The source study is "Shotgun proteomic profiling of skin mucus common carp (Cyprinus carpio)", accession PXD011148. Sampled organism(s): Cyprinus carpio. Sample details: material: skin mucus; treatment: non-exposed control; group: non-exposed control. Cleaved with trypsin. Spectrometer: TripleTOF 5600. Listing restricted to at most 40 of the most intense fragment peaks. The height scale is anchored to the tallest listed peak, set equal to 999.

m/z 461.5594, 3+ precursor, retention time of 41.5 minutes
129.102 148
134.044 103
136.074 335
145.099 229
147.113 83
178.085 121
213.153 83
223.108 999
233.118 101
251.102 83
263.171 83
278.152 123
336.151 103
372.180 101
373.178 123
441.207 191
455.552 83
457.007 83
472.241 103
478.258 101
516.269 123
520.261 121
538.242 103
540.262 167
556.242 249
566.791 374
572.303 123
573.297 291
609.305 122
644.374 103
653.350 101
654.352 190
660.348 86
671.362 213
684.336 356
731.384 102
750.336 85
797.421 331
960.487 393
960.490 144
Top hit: SYTAYIKDYMK
Certainty: confident
Modifications: none; Calculated mass: 1381.6588 Da; Mass error: -1.7 ppm; Cleavages seen: 8 of 10; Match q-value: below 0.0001; Stretches of unproven order: S1-Y2, D8-Y9
Peak annotations:
129.102,y1-H2O+
136.074,immonium Y
147.113,y1+
223.108,a2+
251.102,b2+
278.152,y2+
455.552,p-H2O+++
472.241,y7-NH3++
516.269,y8++
538.242,y4-H2O+
556.242,y4+
566.791,y9++
684.336,y5+
797.421,y6+
960.487,y7+